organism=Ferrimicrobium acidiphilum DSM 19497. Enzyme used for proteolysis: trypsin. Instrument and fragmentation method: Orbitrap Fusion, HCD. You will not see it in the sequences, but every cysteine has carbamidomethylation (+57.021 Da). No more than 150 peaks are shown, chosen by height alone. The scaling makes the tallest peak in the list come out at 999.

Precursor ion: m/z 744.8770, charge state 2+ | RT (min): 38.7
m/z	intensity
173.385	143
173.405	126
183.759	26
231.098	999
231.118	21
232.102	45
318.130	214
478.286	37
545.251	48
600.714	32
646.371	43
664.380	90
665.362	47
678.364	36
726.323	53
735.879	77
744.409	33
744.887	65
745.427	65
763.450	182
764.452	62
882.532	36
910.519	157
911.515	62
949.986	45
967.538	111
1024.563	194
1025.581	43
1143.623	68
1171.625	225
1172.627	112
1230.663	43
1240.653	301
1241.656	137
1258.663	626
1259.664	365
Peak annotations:
- 231.098: y2
- 1258.663: b13
- 1259.664: b13 M+1
- 1240.653: b13-H2O
- 1171.625: b12
- 318.130: y3
- 1024.563: b11
- 763.450: b8
- 910.519: b9
- 1241.656: b13-H2O M+1
- 1172.627: b12 M+1
- 967.538: b10
- 664.380: b7
- 735.879: precursor-H2O++
- 911.515: b9 M+1
- 764.452: b8 M+1
- 232.102: y2 M+1
- 646.371: b7-H2O
- 1230.663: a13
- 478.286: b5
- 678.364: b14++
Peptide call: IGAVHSVVFGGFSPD
Confidence: high
Lower-ranked matches: -
Modifications: none | Error: -1.0 ppm | Explained intensity: 83% | Bonds covered: 9 of 14 | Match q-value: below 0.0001 | Protein: Acetate--CoA ligase (acsA2, A0A0D8FRT3) | Residues the ladder does not order: I1-H5, S6-V7